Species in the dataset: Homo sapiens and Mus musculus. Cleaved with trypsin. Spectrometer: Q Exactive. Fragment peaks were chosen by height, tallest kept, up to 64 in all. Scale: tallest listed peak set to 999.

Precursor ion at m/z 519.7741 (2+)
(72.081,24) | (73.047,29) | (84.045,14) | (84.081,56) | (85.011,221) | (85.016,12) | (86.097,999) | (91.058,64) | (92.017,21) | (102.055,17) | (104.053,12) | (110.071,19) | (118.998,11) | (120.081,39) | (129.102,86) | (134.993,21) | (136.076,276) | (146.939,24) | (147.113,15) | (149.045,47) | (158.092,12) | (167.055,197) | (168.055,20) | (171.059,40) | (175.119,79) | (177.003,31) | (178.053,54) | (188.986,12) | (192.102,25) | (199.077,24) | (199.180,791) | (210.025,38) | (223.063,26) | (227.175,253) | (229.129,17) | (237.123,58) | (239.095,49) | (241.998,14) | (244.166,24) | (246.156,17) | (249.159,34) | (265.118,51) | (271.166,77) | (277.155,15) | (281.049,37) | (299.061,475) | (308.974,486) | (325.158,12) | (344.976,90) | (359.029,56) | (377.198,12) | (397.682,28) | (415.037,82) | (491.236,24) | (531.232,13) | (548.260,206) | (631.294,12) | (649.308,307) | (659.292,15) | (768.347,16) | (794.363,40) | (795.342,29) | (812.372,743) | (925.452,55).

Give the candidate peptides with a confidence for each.
LIYTGNMAR (confident)

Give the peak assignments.
86.097 is L/I immonium; 104.053 is M immonium; 136.076 is Y immonium; 158.092 is y1-NH3; 175.119 is y1; 199.180 is a2; 227.175 is b2; 229.129 is y2-NH3; 237.123 is internal-YT-CO; 246.156 is y2; 249.159 is internal-IY-CO; 265.118 is internal-YT; 277.155 is internal-IY; 325.158 is y6++; 377.198 is y3; 397.682 is y7-H2O++; 491.236 is y4; 531.232 is y5-NH3; 548.260 is y5; 631.294 is y6-H2O; 649.308 is y6; 794.363 is y7-H2O; 795.342 is y7-NH3; 812.372 is y7; 925.452 is y8

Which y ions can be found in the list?
y1, y2, y3, y4, y5, y6, y7 and y8.